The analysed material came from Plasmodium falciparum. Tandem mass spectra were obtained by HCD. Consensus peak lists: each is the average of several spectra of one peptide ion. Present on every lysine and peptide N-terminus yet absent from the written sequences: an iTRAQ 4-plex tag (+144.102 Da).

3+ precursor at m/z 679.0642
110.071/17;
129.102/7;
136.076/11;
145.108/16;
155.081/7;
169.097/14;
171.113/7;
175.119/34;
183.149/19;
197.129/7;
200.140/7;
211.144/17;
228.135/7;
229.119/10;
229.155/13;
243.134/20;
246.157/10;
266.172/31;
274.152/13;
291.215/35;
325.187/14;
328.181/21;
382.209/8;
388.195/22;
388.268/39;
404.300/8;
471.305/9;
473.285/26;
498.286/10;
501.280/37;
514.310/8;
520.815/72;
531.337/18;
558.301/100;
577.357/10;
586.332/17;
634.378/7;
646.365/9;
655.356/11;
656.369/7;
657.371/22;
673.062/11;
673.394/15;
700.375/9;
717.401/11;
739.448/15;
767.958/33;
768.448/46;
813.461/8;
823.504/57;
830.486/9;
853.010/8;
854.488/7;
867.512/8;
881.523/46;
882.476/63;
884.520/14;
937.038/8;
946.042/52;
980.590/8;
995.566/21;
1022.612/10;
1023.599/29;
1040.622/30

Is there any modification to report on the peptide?
Negative.

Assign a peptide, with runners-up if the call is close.
EGGLGPLNIPLLADVTRR, probability 0.99

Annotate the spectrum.
mz,ion
145.108,intact tag
155.081,int. GP
171.113,int. GL
175.119,y1
183.149,int. PL-CO
200.140,int. LN-CO
211.144,int. PL
228.135,int. LN
246.157,a1
266.172,y4++
274.152,b1
325.187,int. PLN
382.209,int. GPLN
388.195,b3
473.285,a4
501.280,b4
514.310,y4-NH3
520.815,y9++
531.337,y4
558.301,b5
577.357,y10++
634.378,y11++
646.365,y5
655.356,b6
656.369,b6 13C
673.062,parent-H2O+++
673.394,parent-NH3+++
700.375,y6-NH3
717.401,y6
739.448,y13++
767.958,y14++
768.448,y14++ 13C
813.461,y7-NH3
830.486,y7
853.010,y16++
854.488,a8
881.523,y17++
882.476,b8
995.566,b9
1022.612,y9-H2O
1023.599,y9-NH3
1040.622,y9

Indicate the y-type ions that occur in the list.
y1, y4, y5, y6, y7, y9, y10, y11, y13, y14, y16 and y17.

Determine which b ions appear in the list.
b1, b3, b4, b5, b6, b8 and b9.